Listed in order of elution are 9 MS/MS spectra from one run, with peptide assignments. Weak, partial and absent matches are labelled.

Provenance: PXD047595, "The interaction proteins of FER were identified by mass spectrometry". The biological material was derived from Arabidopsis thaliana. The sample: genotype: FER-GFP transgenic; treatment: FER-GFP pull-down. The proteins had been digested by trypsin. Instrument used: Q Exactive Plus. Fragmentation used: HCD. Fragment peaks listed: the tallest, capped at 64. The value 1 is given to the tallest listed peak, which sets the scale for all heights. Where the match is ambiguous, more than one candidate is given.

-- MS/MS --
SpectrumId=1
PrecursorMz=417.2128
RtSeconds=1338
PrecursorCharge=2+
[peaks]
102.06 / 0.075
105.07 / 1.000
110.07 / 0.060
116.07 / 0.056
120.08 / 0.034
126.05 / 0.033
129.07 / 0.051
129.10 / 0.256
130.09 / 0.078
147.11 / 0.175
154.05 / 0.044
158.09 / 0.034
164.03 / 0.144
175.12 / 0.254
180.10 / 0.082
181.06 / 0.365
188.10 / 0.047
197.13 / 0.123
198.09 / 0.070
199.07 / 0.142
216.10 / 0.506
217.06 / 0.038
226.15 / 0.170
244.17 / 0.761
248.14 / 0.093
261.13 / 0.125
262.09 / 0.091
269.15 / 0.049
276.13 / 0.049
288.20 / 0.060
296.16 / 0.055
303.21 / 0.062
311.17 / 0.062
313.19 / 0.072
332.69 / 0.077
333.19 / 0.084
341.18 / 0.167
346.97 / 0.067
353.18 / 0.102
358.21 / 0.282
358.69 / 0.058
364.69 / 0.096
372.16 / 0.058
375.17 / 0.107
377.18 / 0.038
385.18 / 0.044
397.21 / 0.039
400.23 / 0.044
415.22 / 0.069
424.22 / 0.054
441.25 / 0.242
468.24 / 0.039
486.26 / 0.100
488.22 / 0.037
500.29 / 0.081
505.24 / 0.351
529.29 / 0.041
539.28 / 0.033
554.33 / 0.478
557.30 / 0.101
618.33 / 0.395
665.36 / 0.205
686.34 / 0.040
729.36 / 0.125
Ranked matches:
1) SQIM(+15.99)NPK - almost certain
Ions assigned: 129.10 -> y1-H2O, 130.09 -> y1-NH3, 147.11 -> y1, 188.10 -> a2, 198.09 -> b2-H2O, 199.07 -> b2-NH3, 216.10 -> b2, 226.15 -> y2-H2O, 244.17 -> y2, 311.17 -> b3-H2O, 341.18 -> y3-NH3, 358.21 -> y3, 375.17 -> int(IM(+15.99)N), 441.25 -> y4-CH4SO, 488.22 -> y4-NH3, 505.24 -> y4, 554.33 -> y5-CH4SO, 618.33 -> y5, 729.36 -> y6-NH3

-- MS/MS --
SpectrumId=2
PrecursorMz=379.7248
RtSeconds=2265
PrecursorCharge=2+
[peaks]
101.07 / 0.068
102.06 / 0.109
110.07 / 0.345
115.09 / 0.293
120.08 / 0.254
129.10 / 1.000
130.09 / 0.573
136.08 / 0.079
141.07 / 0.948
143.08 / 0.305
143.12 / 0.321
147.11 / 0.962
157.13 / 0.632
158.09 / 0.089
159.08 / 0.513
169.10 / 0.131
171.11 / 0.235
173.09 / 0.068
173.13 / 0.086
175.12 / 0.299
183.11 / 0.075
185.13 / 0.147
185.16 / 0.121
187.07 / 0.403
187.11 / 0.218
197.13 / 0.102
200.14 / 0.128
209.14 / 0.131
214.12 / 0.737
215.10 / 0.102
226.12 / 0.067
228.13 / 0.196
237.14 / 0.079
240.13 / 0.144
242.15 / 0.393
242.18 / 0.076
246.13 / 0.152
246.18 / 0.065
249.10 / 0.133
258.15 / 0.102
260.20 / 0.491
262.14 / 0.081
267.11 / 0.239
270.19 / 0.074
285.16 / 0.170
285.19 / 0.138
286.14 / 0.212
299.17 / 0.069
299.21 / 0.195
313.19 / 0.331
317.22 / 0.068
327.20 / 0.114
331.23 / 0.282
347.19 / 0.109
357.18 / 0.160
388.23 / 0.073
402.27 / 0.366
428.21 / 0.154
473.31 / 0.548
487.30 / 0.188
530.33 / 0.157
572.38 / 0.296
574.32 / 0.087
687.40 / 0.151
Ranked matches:
1) ADVAAAIK - almost certain
Ions assigned: 129.10 -> y1-H2O, 130.09 -> y1-NH3, 147.11 -> y1, 159.08 -> a2, 187.07 -> b2, 214.12 -> int(AAA), 242.15 -> int(VAA), 242.18 -> y2-H2O, 258.15 -> a3, 260.20 -> y2, 286.14 -> b3, 313.19 -> int(VAAA), 327.20 -> int(AAAI), 331.23 -> y3, 357.18 -> b4, 402.27 -> y4, 428.21 -> b5, 473.31 -> y5, 572.38 -> y6, 687.40 -> y7

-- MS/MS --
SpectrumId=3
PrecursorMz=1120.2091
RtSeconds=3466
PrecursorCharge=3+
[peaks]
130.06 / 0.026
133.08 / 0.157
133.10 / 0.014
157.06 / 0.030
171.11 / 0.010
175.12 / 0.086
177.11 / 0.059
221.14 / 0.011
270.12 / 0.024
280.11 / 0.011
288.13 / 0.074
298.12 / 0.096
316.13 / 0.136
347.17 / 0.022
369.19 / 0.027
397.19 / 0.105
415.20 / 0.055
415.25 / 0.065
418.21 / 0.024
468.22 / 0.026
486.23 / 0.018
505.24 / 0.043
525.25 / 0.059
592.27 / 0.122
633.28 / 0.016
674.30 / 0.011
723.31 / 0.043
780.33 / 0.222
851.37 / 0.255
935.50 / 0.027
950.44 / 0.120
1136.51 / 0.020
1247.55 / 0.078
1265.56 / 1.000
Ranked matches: no confident match

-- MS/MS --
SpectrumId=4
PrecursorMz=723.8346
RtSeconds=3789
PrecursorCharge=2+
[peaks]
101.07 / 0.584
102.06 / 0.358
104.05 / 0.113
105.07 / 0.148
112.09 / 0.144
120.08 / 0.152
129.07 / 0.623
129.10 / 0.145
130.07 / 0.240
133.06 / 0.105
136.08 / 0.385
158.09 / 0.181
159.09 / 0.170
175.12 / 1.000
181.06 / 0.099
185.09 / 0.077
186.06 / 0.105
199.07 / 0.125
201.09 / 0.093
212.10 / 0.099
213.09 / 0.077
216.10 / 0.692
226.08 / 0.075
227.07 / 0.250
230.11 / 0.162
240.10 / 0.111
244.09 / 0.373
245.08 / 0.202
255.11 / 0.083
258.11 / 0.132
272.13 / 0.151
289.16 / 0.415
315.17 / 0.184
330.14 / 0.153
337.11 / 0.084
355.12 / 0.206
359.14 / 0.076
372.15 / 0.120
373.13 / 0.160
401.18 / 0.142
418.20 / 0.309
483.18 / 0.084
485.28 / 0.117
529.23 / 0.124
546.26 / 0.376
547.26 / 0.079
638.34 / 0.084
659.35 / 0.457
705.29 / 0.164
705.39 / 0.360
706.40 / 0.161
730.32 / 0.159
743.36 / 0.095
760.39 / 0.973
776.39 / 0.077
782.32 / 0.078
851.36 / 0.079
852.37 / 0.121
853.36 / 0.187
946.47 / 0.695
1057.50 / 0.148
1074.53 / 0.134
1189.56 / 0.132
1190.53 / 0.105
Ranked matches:
1) GAEDQWTLQENR - almost certain
Ions assigned: 101.07 -> a2, 102.06 -> Imm-E, 112.09 -> Imm-R-NH3, 129.07 -> b2, 158.09 -> y1-NH3, 159.09 -> Imm-W, 175.12 -> y1, 201.09 -> int(AE), 216.10 -> int(DQ-CO), 227.07 -> int(ED-H2O), 230.11 -> a3, 240.10 -> b3-H2O, 244.09 -> int(DQ), 245.08 -> int(ED), 258.11 -> b3, 272.13 -> y2-NH3, 289.16 -> y2, 355.12 -> b4-H2O, 372.15 -> int(QEN), 373.13 -> b4, 401.18 -> y3-NH3, 418.20 -> y3, 483.18 -> b5-H2O, 529.23 -> y4-NH3, 546.26 -> y4, 659.35 -> y5, 743.36 -> y6-NH3, 760.39 -> y6, 946.47 -> y7, 1057.50 -> y8-NH3, 1074.53 -> y8, 1189.56 -> y9

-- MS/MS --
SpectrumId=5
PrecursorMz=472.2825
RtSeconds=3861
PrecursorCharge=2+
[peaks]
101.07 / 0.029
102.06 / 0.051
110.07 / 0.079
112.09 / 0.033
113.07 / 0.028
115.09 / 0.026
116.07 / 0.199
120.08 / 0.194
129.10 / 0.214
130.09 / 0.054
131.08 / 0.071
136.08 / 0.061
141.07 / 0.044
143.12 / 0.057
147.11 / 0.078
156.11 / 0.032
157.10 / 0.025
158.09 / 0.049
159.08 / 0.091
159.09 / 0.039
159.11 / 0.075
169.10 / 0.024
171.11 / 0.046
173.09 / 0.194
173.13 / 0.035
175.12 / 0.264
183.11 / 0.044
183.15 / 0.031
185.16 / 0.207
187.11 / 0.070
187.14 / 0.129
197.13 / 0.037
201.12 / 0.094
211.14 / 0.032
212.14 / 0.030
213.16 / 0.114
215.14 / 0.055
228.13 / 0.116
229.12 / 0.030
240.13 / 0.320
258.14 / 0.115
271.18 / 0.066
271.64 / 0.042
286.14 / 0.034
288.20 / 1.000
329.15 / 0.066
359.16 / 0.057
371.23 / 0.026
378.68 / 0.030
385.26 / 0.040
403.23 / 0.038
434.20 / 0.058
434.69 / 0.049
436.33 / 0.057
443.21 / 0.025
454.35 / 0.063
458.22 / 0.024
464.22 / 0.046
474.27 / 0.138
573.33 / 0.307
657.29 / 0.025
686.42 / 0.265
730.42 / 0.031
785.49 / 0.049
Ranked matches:
1) ASVLVADIR - almost certain
Ions assigned: 112.09 -> Imm-R-NH3, 131.08 -> a2, 141.07 -> b2-H2O, 143.12 -> int(VA-CO), 158.09 -> y1-NH3, 159.08 -> b2, 159.11 -> int(SV-CO), 169.10 -> int(SV-H2O), 171.11 -> int(VA), 175.12 -> y1, 185.16 -> int(VL-CO), 187.11 -> int(SV), 201.12 -> int(DI-CO), 213.16 -> int(VL), 229.12 -> int(DI), 240.13 -> b3-H2O, 258.14 -> b3, 271.18 -> y2-NH3, 286.14 -> int(VAD), 288.20 -> y2, 371.23 -> b4, 403.23 -> y3, 474.27 -> y4, 573.33 -> y5, 686.42 -> y6, 785.49 -> y7

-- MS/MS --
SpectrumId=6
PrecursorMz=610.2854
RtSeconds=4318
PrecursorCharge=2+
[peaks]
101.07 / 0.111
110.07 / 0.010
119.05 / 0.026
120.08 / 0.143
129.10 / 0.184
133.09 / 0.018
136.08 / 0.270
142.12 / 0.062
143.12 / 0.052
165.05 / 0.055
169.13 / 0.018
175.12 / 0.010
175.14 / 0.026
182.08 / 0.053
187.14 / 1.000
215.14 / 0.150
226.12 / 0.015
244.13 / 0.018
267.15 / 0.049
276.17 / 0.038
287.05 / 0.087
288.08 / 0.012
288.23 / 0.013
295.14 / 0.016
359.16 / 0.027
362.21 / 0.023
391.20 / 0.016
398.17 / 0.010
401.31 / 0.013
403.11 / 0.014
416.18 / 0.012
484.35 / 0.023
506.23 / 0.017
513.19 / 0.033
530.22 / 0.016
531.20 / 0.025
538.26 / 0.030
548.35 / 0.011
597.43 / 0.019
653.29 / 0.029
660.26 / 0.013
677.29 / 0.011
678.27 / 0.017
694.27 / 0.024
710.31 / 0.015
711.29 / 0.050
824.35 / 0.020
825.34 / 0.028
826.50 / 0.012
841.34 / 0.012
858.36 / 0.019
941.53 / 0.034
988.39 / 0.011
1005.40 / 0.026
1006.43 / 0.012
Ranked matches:
1) TIFFKDDGNY - about even
Ions assigned: 120.08 -> Imm-F, 136.08 -> Imm-Y, 182.08 -> y1, 187.14 -> a2, 215.14 -> b2, 244.13 -> int(KD), 267.15 -> int(FF-CO), 276.17 -> int(FK), 288.08 -> int(DDG), 295.14 -> int(FF), 359.16 -> int(KDD), 362.21 -> b3, 391.20 -> int(FKD), 416.18 -> int(KDDG), 506.23 -> int(FKDD), 538.26 -> int(FFKD), 694.27 -> y6-NH3, 711.29 -> y6, 841.34 -> y7-NH3, 858.36 -> y7

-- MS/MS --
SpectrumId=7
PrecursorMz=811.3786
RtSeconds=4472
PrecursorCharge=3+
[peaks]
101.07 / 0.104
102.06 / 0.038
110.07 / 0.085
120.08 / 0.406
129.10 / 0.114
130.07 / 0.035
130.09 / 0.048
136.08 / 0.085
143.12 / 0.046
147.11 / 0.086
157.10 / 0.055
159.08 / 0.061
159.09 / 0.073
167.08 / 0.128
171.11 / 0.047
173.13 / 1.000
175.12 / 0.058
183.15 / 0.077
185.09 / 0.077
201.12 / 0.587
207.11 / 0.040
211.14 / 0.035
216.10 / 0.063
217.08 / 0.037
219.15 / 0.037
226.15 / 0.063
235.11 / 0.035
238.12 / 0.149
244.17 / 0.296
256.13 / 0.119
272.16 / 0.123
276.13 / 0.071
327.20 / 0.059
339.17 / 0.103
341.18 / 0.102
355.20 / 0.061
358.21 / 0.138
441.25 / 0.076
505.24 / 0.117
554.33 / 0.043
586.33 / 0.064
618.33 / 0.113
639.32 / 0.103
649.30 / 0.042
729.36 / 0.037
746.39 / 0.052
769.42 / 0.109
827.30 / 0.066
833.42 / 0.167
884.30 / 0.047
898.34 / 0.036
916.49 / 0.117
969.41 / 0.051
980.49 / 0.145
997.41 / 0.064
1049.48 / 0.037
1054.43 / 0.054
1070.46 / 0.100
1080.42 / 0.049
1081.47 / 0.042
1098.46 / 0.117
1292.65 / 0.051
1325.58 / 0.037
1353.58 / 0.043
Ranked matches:
1) SLASEDSDGLTPSAVFSQIM(+15.99)NPK + a sodium ion in place of a proton (+21.982 Da) (site open) - highly likely
Ions assigned: 101.07 -> Imm-Q, 102.06 -> Imm-E, 120.08 -> Imm-F, 129.10 -> y1-H2O, 130.09 -> y1-NH3, 143.12 -> int(GL-CO), 147.11 -> y1, 157.10 -> int(PS-CO), 159.08 -> int(AS), 167.08 -> int(PS-H2O), 171.11 -> int(GL), 173.13 -> a2, 185.09 -> int(PS), 201.12 -> b2, 207.11 -> int(FS-CO), 216.10 -> int(SQ), 217.08 -> int(SE), 226.15 -> y2-H2O, 235.11 -> int(FS), 238.12 -> int(PSA-H2O), 244.17 -> y2, 256.13 -> int(PSA), 272.16 -> b3, 341.18 -> b4-H2O, 355.20 -> int(PSAV), 358.21 -> y3, 441.25 -> y4-CH4SO, 505.24 -> y4, 554.33 -> y5-CH4SO, 618.33 -> y5, 729.36 -> y6-NH3, 746.39 -> y6, 769.42 -> y7-CH4SO, 827.30 -> b8, 833.42 -> y7, 916.49 -> y8-CH4SO, 969.41 -> a10, 980.49 -> y8, 997.41 -> b10, 1070.46 -> a11, 1098.46 -> b11, 1325.58 -> a14, 1353.58 -> b14

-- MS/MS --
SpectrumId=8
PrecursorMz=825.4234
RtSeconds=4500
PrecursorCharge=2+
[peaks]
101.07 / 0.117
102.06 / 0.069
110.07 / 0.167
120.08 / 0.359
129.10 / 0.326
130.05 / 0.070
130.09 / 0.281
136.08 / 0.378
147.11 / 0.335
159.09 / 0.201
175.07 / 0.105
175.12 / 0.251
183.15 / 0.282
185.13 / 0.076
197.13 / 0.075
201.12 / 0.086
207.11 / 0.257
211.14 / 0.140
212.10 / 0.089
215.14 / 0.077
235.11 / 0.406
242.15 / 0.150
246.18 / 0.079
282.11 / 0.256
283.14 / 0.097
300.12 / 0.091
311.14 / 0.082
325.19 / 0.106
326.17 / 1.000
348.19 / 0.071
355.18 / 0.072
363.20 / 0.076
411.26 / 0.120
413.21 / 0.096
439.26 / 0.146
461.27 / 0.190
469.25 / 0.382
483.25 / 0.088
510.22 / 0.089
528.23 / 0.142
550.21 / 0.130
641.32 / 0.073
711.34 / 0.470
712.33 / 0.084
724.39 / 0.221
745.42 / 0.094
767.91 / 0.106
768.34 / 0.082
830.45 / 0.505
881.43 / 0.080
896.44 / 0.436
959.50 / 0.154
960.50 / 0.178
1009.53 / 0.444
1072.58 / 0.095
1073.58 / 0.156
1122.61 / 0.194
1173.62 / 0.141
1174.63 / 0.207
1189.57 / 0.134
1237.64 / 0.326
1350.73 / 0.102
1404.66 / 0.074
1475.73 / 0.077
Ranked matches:
1) DSPLDIIAINDTGGVK plus a sodium ion in place of a proton (+21.982 Da), site not determined - highly likely
Ions assigned: 129.10 -> y1-H2O, 130.09 -> y1-NH3, 147.11 -> y1, 175.07 -> a2, 246.18 -> y2, 282.11 -> b3-H2O, 300.12 -> b3, 326.17 -> int(PLD), 413.21 -> b4, 439.26 -> int(PLDI), 461.27 -> y5, 510.22 -> b5-H2O, 528.23 -> b5, 641.32 -> b6, 712.33 -> y7, 724.39 -> y14++, 767.91 -> y15++, 896.44 -> y9, 1009.53 -> y10, 1122.61 -> y11, 1189.57 -> b11, 1237.64 -> y12, 1350.73 -> y13, 1404.66 -> b14

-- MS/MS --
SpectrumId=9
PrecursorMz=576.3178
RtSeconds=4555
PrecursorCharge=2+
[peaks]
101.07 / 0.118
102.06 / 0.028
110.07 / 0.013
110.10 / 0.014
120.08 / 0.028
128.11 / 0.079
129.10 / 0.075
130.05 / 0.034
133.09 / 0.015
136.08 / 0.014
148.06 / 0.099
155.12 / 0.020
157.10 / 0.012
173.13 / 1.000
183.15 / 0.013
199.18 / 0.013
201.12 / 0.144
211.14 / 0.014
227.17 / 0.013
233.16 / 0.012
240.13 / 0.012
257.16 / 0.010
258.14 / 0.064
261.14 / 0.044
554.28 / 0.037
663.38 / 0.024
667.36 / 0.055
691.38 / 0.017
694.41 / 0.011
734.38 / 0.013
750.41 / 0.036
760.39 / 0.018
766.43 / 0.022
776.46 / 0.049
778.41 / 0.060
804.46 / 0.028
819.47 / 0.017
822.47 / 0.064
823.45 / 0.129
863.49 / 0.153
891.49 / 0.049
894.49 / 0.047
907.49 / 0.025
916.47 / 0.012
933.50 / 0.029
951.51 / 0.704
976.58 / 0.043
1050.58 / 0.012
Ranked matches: unidentified